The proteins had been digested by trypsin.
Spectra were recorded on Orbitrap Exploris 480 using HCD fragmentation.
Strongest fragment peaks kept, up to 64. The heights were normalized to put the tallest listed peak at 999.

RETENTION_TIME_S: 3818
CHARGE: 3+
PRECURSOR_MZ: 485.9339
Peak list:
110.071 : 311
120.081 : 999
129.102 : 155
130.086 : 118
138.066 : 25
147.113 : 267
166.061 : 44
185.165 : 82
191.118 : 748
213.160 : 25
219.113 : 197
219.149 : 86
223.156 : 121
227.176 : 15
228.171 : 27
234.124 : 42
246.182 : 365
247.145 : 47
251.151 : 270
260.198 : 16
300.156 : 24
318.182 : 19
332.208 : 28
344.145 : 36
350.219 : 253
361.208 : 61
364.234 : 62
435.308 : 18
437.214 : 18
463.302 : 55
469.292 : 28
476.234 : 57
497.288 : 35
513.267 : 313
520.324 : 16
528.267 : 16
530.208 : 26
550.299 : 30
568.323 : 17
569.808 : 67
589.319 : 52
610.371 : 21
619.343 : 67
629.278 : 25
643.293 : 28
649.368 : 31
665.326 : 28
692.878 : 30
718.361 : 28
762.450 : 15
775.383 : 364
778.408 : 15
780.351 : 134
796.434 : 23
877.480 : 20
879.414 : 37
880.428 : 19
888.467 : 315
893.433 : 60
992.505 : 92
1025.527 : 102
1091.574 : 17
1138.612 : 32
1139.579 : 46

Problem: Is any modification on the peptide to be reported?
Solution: No, there is none to report.

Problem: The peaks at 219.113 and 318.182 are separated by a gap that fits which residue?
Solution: Gap: 99.069 | Match: valine (V) | Residue mass: 99.068

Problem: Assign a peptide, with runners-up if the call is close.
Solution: AFVLHLGELDDVK
Confidence: confident

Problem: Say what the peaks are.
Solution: imm. F at 120.081, a2 at 191.118, y2 at 246.182, y7 at 775.383, y8 at 888.467, y9++ at 513.267, imm. H at 110.071, internal LH at 251.151, y1 at 147.113, internal VLH at 350.219, b2 at 219.113, y1-H2O at 129.102, internal LH-CO at 223.156, y1-NH3 at 130.086, y9 at 1025.527, internal FV-CO at 219.149, internal VL-CO at 185.165, y10++ at 569.808, y11++ at 619.343, internal LHL at 364.234, y3 at 361.208, y4 at 476.234, internal VLHL at 463.302, y5 at 589.319, internal FV at 247.145, internal LDD at 344.145, internal FVLH at 497.288, y10 at 1138.612, y12++ at 692.878, y6 at 718.361, y2-H2O at 228.171, internal VL at 213.160, internal LGE at 300.156, b3 at 318.182, internal HLGE at 437.214, b5 at 568.323